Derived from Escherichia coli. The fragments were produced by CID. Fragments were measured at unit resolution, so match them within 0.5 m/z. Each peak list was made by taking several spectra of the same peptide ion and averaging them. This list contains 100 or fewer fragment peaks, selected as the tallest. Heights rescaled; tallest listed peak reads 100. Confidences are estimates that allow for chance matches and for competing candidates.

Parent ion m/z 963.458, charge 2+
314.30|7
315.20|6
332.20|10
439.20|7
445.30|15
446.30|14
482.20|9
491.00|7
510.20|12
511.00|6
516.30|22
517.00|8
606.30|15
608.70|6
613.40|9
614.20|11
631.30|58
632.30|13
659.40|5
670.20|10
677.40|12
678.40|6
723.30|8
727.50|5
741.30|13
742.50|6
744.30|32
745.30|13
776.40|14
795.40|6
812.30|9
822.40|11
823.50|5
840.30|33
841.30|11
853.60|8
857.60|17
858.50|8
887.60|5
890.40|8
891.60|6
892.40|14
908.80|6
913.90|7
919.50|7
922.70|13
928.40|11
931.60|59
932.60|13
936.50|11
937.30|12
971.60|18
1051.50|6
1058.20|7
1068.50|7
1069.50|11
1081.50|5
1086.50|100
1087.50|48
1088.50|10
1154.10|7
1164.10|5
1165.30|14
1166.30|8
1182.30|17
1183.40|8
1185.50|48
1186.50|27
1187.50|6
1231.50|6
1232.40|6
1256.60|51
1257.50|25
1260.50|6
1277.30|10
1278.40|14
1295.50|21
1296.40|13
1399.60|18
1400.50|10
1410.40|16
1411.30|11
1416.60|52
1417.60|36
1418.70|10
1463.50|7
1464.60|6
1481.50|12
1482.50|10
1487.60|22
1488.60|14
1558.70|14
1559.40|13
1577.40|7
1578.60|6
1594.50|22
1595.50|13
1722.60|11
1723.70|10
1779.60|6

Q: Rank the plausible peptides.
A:
  YGM(+15.99)AAC(+57.02)AVDNLIDALQGK | 99%

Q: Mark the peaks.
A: 332.20 y3 | 439.20 b4 | 445.30 y4 | 482.20 a5 | 510.20 b5 | 516.30 y5 | 614.20 y6-NH3 | 631.30 y6 | 632.30 y6 M+1 | 670.20 b6 | 723.30 b7-H2O | 741.30 b7 | 744.30 y7 | 745.30 y7 M+1 | 812.30 a8 | 822.40 b8-H2O | 823.50 b8-H2O M+1 | 840.30 b8 | 841.30 b8 M+1 | 853.60 y16^2+ | 857.60 y8 | 858.50 y8 M+1 | 937.30 b9-H2O | 971.60 y9 | 1051.50 b10-H2O | 1068.50 y10-H2O | 1069.50 b10 or y10-NH3 | 1086.50 y10 | 1087.50 y10 M+1 | 1165.30 b11-NH3 | 1166.30 b11-NH3 M+1 | 1182.30 b11 | 1183.40 b11 M+1 | 1185.50 y11 | 1186.50 y11 M+1 | 1256.60 y12 | 1257.50 y12 M+1 | 1278.40 b12-NH3 | 1295.50 b12 | 1296.40 b12 M+1 | 1399.60 y13-NH3 | 1400.50 y13-NH3 M+1 | 1410.40 b13 | 1411.30 b13 M+1 | 1416.60 y13 | 1417.60 y13 M+1 | 1463.50 b14-H2O | 1481.50 b14 | 1482.50 b14 M+1 | 1487.60 y14 | 1488.60 y14 M+1 | 1558.70 y15 | 1594.50 b15 | 1595.50 b15 M+1 | 1722.60 b16 | 1723.70 b16 M+1 | 1779.60 b17

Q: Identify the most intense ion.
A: The ion y10 accounts for m/z 1086.50: the last 10 residues (DNLIDALQGK), charge 1+.

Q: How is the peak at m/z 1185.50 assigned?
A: Ion: y11. m/z: 1185.50. Corresponds to the last 11 residues (VDNLIDALQGK), charge 1+.